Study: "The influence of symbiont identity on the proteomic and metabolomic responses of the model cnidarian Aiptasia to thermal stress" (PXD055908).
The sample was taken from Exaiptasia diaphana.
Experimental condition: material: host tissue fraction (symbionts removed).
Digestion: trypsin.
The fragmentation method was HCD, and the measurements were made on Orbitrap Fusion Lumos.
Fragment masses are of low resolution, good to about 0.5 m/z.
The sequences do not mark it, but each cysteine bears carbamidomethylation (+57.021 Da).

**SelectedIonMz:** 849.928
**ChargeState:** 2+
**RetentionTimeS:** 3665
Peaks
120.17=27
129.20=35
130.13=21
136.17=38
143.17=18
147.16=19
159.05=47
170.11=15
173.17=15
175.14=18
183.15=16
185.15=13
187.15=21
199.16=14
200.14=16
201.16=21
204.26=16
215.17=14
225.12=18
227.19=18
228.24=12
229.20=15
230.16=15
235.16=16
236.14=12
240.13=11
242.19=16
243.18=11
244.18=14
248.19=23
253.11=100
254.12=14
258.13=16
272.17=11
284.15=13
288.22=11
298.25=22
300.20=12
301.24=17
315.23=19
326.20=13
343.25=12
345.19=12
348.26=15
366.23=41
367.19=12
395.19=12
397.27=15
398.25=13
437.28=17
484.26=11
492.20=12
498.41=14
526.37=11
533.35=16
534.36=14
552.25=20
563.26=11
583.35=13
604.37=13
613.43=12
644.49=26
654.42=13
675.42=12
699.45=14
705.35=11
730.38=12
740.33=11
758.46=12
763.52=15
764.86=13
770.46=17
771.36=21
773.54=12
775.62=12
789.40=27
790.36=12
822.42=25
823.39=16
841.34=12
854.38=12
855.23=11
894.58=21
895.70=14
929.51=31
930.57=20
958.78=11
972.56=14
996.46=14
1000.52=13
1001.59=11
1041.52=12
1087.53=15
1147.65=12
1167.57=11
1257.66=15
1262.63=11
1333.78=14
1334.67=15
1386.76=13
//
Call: DHIADFAPEVAWVTK - 0.99
Chemical formula: C79H115N19O23
Calculated monoisotopic mass: 1697.8413 Da
Matched intensity: 34%
Backbone bonds with an ion: 11 of 14
Taxon: Exaiptasia diaphana
Fragment ions: 120.17 [imm F], 129.20 [y1-H2O], 147.16 [y1], 159.05 [imm W], 225.12 [a2], 235.16 [b2-H2O], 248.19 [y2], 253.11 [b2], 348.26 [b3-H2O], 366.23 [b3], 367.19 [b3 13C], 437.28 [b4], 533.35 [y4], 552.25 [b5], 604.37 [y5], 699.45 [b6], 770.46 [b7], 929.51 [y8], 930.57 [y8 13C], 996.46 [b9], 1000.52 [y9], 1147.65 [y10], 1262.63 [y11], 1333.78 [y12], 1334.67 [b12-H2O]